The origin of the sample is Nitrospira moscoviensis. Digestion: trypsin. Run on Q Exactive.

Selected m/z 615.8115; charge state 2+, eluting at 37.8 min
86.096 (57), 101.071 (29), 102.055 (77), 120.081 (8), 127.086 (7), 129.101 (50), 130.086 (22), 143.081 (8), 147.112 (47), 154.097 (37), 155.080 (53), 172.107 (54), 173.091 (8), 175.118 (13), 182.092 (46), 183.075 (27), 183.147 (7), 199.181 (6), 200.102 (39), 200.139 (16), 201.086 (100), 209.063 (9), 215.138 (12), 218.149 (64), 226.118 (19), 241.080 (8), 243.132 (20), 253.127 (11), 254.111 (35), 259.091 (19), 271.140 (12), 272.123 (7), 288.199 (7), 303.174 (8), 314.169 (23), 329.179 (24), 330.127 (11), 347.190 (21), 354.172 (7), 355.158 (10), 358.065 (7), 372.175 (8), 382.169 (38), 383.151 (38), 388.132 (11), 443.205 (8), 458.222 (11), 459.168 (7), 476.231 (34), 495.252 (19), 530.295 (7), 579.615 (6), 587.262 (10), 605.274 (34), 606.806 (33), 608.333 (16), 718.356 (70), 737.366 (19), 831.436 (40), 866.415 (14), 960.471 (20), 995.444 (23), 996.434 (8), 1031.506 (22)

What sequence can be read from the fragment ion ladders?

The precursor appears at m/z 615.8115 with charge 2+; its neutral mass is 1229.608 Da.

With water plus a proton (19.018) as the starting point, the y ladder from the C-terminus reads:
y1 147.112: +128.094 = K
y2 218.149: +71.037 = A
y3 347.190: +129.041 = E
y4 476.231: +129.041 = E
y5 605.274: +129.043 = E
y6 718.356: +113.082 = L/I
y7 831.436: +113.080 = L/I
y8 960.471: +129.035 = E
The gap from the last y ion to the whole peptide (MH+) is 270.14, which corresponds to possibly N + R (order not shown)

Series: b; read from: N-terminus; start: a proton (1.007):
b2 200.102: +199.095 = possibly A + Q (order not shown)
b3 271.140: +71.038 = A

What the steps support is [199.095 Da]AELLEEEAK; they leave the rest open. Each L may be isoleucine.

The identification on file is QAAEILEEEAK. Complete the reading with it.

QA weighs 199.096, for the gap of 199.095.
Its calculated mass is 1229.614 Da, and the precursor gives 1229.608.

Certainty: 99%
Peak labels: 86.096: L/I immonium; 101.071: a1; 102.055: E immonium; 129.101: y1-H2O; 130.086: y1-NH3; 143.081: internal-AA; 147.112: y1; 172.107: a2; 173.091: internal-AE-CO; 182.092: b2-H2O; 183.075: b2-NH3; 200.102: b2; 200.139: y2-H2O; 201.086: internal-AE; 215.138: internal-EI-CO; 218.149: y2; 241.080: internal-EE-H2O; 243.132: internal-EI; 253.127: b3-H2O; 254.111: b3-NH3; 259.091: internal-EE; 271.140: b3; 272.123: internal-AAE; 314.169: internal-AEI; 329.179: y3-H2O; 330.127: internal-EEA; 347.190: y3; 372.175: internal-LEE; 382.169: b4-H2O; 383.151: b4-NH3; 388.132: internal-EEE; 458.222: y4-H2O; 459.168: internal-EEEA; 476.231: y4; 495.252: b5-H2O; 587.262: y5-H2O; 605.274: y5; 606.806: p-H2O++; 608.333: b6-H2O; 718.356: y6; 831.436: y7; 866.415: b8-H2O; 960.471: y8; 996.434: b9-NH3